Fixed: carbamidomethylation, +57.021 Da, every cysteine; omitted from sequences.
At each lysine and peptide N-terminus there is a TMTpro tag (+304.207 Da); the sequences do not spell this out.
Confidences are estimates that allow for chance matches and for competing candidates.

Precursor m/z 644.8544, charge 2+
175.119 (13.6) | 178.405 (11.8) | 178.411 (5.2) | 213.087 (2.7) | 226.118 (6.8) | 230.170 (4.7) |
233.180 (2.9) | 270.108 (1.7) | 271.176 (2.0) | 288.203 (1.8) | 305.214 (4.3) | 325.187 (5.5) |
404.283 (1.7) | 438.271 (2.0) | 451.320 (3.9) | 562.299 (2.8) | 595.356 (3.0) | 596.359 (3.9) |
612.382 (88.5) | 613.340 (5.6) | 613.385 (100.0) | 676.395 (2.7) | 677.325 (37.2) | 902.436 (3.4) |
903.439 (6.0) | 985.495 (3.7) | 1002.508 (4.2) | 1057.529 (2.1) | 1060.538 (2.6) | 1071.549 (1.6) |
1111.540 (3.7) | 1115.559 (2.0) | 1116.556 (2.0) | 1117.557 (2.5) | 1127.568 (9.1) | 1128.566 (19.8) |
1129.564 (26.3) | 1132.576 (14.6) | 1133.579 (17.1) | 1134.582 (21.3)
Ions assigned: y1 at 175.119; y2 at 288.203; y5 at 612.382; b2 at 562.299; b3 at 677.325; b5 at 902.436; y2-NH3 at 271.176; y5-NH3 at 595.356; internal PQV at 325.187; internal PQVI at 438.271; intact tag at 305.214
Best match: PCDPQVIR (prob. 98%)
Calculated monoisotopic mass: 1287.6930 Da
Error: +1.0 ppm
Matched intensity: 36%
Backbone bonds with an ion: 5 of 7
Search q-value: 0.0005
Source protein: Spectrin beta chain, non-erythrocytic 1 (SPTBN1, Q01082)
Protein positions: 603-610
Protein's organism: Homo sapiens
Order taken from the database: P1-C2, P4-Q5

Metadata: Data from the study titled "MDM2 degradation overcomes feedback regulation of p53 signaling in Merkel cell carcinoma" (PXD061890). The specimen is from Homo sapiens. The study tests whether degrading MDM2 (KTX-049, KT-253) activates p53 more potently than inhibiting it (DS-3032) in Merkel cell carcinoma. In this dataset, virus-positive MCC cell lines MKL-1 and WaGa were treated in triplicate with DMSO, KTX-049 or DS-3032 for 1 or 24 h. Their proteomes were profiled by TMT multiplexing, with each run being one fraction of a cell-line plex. Digestion protease: trypsin. Mass spectrometer Orbitrap Fusion Lumos, fragmentation HCD.